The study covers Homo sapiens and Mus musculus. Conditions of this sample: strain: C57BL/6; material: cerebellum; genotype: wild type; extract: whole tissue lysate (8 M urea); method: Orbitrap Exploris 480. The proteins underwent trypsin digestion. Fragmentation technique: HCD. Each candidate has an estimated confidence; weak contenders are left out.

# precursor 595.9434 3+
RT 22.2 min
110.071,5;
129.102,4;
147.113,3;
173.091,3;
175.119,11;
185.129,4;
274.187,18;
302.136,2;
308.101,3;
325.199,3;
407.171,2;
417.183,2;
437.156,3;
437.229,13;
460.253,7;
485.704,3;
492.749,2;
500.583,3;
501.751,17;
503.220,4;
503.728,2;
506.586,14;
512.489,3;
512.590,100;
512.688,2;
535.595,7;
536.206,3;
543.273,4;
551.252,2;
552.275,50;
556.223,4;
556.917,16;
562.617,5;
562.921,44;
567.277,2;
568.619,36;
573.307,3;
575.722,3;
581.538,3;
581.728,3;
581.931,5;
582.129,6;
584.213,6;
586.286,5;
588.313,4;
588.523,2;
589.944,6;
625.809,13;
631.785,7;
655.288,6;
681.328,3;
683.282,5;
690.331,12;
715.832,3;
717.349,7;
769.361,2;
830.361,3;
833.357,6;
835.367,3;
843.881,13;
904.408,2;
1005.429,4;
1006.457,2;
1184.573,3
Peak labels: 175.12 -> y1+ +R | 274.19 -> y2+ +V | 460.25 -> y4+ +GE | 588.31 -> y5+ +Q | 717.35 -> y6+ +E | 437.23 -> y7++ +R | 501.75 -> y8++ +E | 552.28 -> y9++ +T | 625.81 -> y10++ +F | 690.33 -> y11++ +E | 512.59 -> y12+++ +R | 843.88 -> y13++ +C(triox) | 562.92 -> y13+++ | 407.17 -> b3+ +VC(triox)R | 536.21 -> b4+ +E | 683.28 -> b5+ +F | 492.75 -> y8-H2O++ | 543.27 -> y9-H2O++ | 681.33 -> y11-H2O++ | 835.37 -> y13-NH3++ | 655.29 -> a5+ | 589.94 -> precursor-H2O+++ | 584.21 -> int C(triox)REF
Leading candidate: VC(triox)REFTEREQGEVR
ID confidence: good
Formula: C71H116N24O28S
Calculated mass: 1784.8112 Da
Precursor mass error: -1.6 ppm
Bonds covered: 12 of 13
Measured neutral mass: 1784.808 Da
Order not shown by the fragments: G11-E12